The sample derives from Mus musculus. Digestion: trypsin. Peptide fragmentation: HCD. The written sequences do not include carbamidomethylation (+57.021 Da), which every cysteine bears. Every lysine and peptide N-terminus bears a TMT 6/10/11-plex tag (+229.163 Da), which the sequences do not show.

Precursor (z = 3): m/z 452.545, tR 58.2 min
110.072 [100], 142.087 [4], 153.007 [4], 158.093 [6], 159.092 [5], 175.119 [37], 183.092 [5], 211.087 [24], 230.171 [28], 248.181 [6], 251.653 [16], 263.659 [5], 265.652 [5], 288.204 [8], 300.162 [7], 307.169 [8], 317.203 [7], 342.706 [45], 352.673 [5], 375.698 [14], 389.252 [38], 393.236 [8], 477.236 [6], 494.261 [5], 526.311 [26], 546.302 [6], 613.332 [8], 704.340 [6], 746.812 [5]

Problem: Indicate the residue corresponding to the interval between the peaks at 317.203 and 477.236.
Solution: Difference 160.033, in line with cysteine (C) with carbamidomethylation (residue mass 160.031).

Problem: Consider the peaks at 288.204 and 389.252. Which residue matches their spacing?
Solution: They sit 101.048 apart, and that matches threonine (T) (residue mass 101.048).

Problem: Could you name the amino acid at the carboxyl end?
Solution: Arginine (R).

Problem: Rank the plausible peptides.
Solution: SCS(+79.97)WHTLR
Conf.: 98%
Lower-ranked matches: none found

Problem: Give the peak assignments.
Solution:
* 110.072 = Imm-H
* 389.252 = y3
* 175.119 = y1
* 230.171 = intact tag
* 526.311 = y4
* 288.204 = y2
* 317.203 = b1
* 158.093 = y1-17
* 477.236 = b2
* 159.092 = Imm-W
* 263.659 = y4^2+

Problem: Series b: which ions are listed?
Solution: b1 and b2.

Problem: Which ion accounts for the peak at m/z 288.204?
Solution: The annotation at m/z 288.204 is y2, which stands for the last 2 residues (LR), charge 1+.